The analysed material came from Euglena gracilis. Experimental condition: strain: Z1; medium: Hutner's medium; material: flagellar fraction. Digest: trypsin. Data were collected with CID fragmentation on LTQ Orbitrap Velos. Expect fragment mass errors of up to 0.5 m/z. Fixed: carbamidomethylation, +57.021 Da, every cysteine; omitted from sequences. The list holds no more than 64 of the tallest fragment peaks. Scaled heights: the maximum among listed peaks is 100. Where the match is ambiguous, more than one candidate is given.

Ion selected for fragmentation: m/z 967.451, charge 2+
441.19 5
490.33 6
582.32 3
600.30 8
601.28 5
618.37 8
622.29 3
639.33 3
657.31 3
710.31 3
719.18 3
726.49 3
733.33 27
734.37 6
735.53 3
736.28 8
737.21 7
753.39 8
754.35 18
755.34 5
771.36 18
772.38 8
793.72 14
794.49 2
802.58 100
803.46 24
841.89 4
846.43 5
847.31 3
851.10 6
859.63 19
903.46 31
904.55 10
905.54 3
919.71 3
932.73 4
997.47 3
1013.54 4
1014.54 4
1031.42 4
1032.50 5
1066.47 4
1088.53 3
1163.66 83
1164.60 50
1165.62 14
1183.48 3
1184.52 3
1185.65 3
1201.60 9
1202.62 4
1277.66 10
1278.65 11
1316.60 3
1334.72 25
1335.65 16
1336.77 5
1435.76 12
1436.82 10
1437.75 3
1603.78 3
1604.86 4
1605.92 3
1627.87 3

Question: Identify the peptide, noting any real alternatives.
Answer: DTNPATGNPYGLDQSIDR (99%)

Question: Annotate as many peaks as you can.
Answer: 490.33: y4; 618.37: y5; 733.33: y6; 846.43: y7; 903.46: y8; 1066.47: y9; 1163.66: y10; 1277.66: y11; 1334.72: y12; 1435.76: y13; 1603.78: y15; 802.58: y15++; 859.63: y16++; 600.30: b6; 657.31: b7; 771.36: b8; 1031.42: b10; 1088.53: b11; 1201.60: b12; 1316.60: b13; 793.72: y15-H2O++; 753.39: b8-H2O; 754.35: b8-NH3; 1013.54: b10-H2O; 1014.54: b10-NH3; 1184.52: b12-NH3; 1627.87: b16-NH3; 734.37: y6 iso1; 755.34: b8-NH3 iso1; 772.38: b8 iso1; 847.31: y7 iso1; 904.55: y8 iso1; 1164.60: y10 iso1; 1185.65: b12-NH3 iso1; 1202.62: b12 iso1; 1335.65: y12 iso1; 1436.82: y13 iso1

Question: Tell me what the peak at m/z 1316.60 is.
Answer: m/z 1316.60 is due to b13, that is, the first 13 residues (DTNPATGNPYGLD), charge 1+.

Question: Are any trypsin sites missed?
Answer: Zero missed sites.

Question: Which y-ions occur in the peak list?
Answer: y4, y5, y6, y7, y8, y9, y10, y11, y12, y13, y15 and y16.